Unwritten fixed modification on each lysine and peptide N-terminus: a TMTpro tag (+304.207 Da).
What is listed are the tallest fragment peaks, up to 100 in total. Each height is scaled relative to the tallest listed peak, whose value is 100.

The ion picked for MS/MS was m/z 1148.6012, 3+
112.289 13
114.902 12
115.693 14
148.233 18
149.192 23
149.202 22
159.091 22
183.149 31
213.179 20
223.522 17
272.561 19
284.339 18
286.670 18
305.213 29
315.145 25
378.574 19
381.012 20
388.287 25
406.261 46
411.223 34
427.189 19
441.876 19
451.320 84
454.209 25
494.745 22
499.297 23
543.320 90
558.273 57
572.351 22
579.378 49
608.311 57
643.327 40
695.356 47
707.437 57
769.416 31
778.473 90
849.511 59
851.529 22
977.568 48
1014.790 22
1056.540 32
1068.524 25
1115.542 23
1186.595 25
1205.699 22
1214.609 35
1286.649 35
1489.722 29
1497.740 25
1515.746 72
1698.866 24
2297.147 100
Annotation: 451.320 y1, 579.378 y2, 707.437 y4, 778.473 y5, 849.511 y6, 977.568 y7, 406.261 b1, 543.320 b2, 769.416 b4, 1115.542 b6, 558.273 b6^2+, 1214.609 b7, 643.327 b8^2+, 1515.746 b10, 1497.740 b10-H2O, 315.145 int WQ, 411.223 int EPIA, 159.091 imm. W, 305.213 intact tag
Best match: THPEW[Dioxidation]QVATEPIAEWQNIQAAGAQK
Assignment confidence: 85%
Explained intensity: 52% | Bonds covered: 13 of 24 | Species: Mus musculus | Measured neutral mass: 3442.782 Da | Stretches of unproven order: P3-E4, W5-Q6, T9-E10, P11-I18, G22-A23

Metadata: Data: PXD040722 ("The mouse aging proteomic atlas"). Taxon: Mus musculus. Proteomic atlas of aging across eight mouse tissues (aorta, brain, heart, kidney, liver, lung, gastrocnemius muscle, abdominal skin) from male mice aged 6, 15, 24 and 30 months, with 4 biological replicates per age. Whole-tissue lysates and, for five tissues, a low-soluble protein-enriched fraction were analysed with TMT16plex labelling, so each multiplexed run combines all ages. Conditions of this sample: strain: C57BL/6J; genotype: wild type; mixed in run: ages 6, 15, 24 and 30 months. The digestion used trypsin. The instrument was Orbitrap Fusion Lumos.